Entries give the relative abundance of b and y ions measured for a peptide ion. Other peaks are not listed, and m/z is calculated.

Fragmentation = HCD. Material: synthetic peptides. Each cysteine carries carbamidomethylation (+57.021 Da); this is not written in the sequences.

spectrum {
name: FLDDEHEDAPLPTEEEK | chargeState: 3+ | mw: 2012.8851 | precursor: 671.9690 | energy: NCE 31
mz, Rel. Int., annotation
147.113, 0.050, y1
261.160, 0.090, b2
276.155, 0.070, y2
366.674, 0.200, y6++
376.187, 0.020, b3
405.198, 0.050, y3
471.743, 0.020, y8++
501.196, 0.030, b8++
534.241, 0.070, y4
536.715, 0.030, b9++
585.241, 0.040, b10++
635.288, 0.130, y5
697.825, 0.070, y12++
732.341, 1.000, y6
757.315, 0.030, b6
762.347, 0.030, y13++
819.860, 0.020, y14++
845.425, 0.070, y7
877.374, 0.260, y15++
886.358, 0.020, b7
933.916, 0.100, y16++
934.397, 0.080, b16++
942.478, 0.190, y8
1001.385, 0.110, b8
1013.515, 0.070, y9
1072.422, 0.390, b9
1128.542, 0.060, y10
1169.475, 0.010, b10
1257.584, 0.050, y11
1282.559, 0.040, b11
}

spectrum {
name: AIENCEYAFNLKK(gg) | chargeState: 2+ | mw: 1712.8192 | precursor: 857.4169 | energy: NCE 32
mz, Rel. Int., annotation
185.128, 0.690, b2
261.156, 0.500, y1
314.171, 0.140, b3
389.251, 1.000, y2
428.214, 0.200, b4
502.335, 0.430, y3
588.245, 0.100, b5
616.378, 0.550, y4
717.287, 0.050, b6
763.446, 0.670, y5
834.483, 0.790, y6
997.547, 0.720, y7
1126.589, 0.410, y8
1286.620, 0.330, y9
1400.663, 0.240, y10
1529.705, 0.130, y11
}

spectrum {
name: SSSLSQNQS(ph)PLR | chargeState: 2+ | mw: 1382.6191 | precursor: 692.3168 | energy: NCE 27
mz, Rel. Int., annotation
175.071, 0.070, b2
175.119, 0.400, y1
262.103, 0.210, b3
288.203, 0.050, y2
375.187, 0.100, b4
385.256, 0.360, y3
462.219, 0.130, b5
505.227, 0.150, y8++
552.254, 0.280, y4
605.285, 0.090, y10++
680.313, 0.070, y5
794.356, 0.460, y6
1009.446, 1.000, y8
1209.562, 0.080, y10
}

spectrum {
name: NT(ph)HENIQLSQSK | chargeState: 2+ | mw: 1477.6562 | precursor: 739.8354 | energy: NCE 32
mz, Rel. Int., annotation
147.113, 0.130, y1
234.145, 0.550, y2
362.203, 0.220, y3
449.235, 0.680, y4
562.166, 0.080, b4
562.320, 0.420, y5
592.307, 1.000, y10++
676.209, 0.040, b5
690.378, 0.430, y6
789.293, 0.080, b6
803.462, 0.210, y7
917.351, 0.070, b7
917.505, 0.570, y8
1030.435, 0.050, b8
1046.548, 0.810, y9
1183.607, 0.170, y10
}

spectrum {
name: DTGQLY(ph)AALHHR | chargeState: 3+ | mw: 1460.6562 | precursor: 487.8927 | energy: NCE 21
mz, Rel. Int., annotation
175.119, 0.010, y1
217.082, 0.170, b2
312.178, 0.010, y2
352.701, 0.010, y6++
402.162, 0.040, b4
449.237, 0.020, y3
474.216, 0.140, y7++
515.246, 0.020, b5
530.758, 0.310, y8++
594.787, 0.080, y9++
623.298, 1.000, y10++
673.822, 0.010, y11++
}

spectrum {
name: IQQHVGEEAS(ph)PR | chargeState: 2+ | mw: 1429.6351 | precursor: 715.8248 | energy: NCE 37
mz, Rel. Int., annotation
175.119, 0.180, y1
242.150, 0.330, b2
272.172, 1.000, y2
370.208, 0.160, b3
439.170, 0.030, y3
507.267, 0.290, b4
606.336, 0.180, b5
792.400, 0.040, b7
825.314, 0.130, y7
921.442, 0.050, b8
924.382, 0.070, y8
}

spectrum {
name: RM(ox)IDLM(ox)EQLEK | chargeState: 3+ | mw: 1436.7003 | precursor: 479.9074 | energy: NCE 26
mz, Rel. Int., annotation
147.113, 0.310, y1
195.123, 0.060, y3++
266.631, 0.200, b4++
276.155, 0.170, y2
304.144, 0.030, b2
323.173, 0.050, b5++
389.239, 0.230, y3
396.691, 0.190, b6++
397.192, 0.200, y6++
417.228, 0.070, b3
453.734, 0.160, y7++
517.298, 0.180, y4
525.241, 0.110, b8++
532.255, 0.870, b4
645.339, 0.790, b5
646.341, 1.000, y5
792.374, 0.050, b6
793.376, 0.280, y6
}

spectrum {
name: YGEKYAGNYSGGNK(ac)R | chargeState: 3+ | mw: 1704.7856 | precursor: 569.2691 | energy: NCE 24
mz, Rel. Int., annotation
175.119, 0.020, y1
221.092, 0.050, b2
258.648, 0.020, y4++
287.159, 0.100, y5++
330.675, 0.190, y6++
345.224, 0.020, y2
350.135, 0.020, b3
412.206, 0.100, y7++
442.201, 0.100, b8++
459.267, 0.050, y3
469.228, 0.010, y8++
478.230, 0.020, b4
516.289, 0.170, y4
523.733, 0.160, b9++
533.257, 0.010, y10++
567.249, 0.130, b10++
573.310, 1.000, y5
595.759, 0.010, b11++
641.293, 0.020, b5
660.342, 0.720, y6
678.836, 0.030, y12++
712.330, 0.040, b6
743.358, 0.040, y13++
769.352, 0.060, b7
771.868, 0.110, y14++
823.406, 0.070, y7
883.394, 0.470, b8
1046.458, 0.110, b9
1133.490, 0.020, b10
}

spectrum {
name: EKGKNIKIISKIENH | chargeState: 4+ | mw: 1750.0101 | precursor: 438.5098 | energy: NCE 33
mz, Rel. Int., annotation
156.077, 1.000, y1
214.119, 0.010, y5+++
243.129, 0.040, y6+++
256.627, 0.290, y4++
258.145, 0.010, b2
270.120, 0.440, y2
320.674, 0.110, y5++
361.217, 0.030, y9+++
364.190, 0.190, y6++
398.912, 0.030, y10+++
399.162, 0.660, y3
399.745, 0.020, b7++
420.732, 0.280, y7++
436.926, 0.020, y11+++
443.261, 0.030, b4
456.287, 0.030, b8++
477.274, 0.290, y8++
479.624, 0.040, y12+++
498.631, 0.420, y13+++
512.246, 0.620, y4
512.829, 0.010, b9++
532.654, 0.030, b14+++
541.322, 0.260, y9++
557.304, 0.020, b5
597.864, 0.040, y10++
620.393, 0.030, b11++
640.341, 0.100, y5
654.885, 0.090, y11++
670.388, 0.040, b6
727.373, 0.330, y6
741.456, 0.010, b13++
747.444, 0.010, y13++
798.483, 0.030, b7
840.457, 0.130, y7
953.541, 0.040, y8
}

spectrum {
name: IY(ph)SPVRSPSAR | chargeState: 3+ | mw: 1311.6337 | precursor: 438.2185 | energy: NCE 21
mz, Rel. Int., annotation
175.119, 0.010, y1
337.191, 0.020, y6++
357.121, 0.170, b2
398.691, 0.030, b6++
430.241, 0.020, y4
435.251, 0.180, y8++
442.207, 0.020, b7++
444.153, 0.040, b3
478.767, 0.780, y9++
517.273, 0.030, y5
600.282, 1.000, y10++
}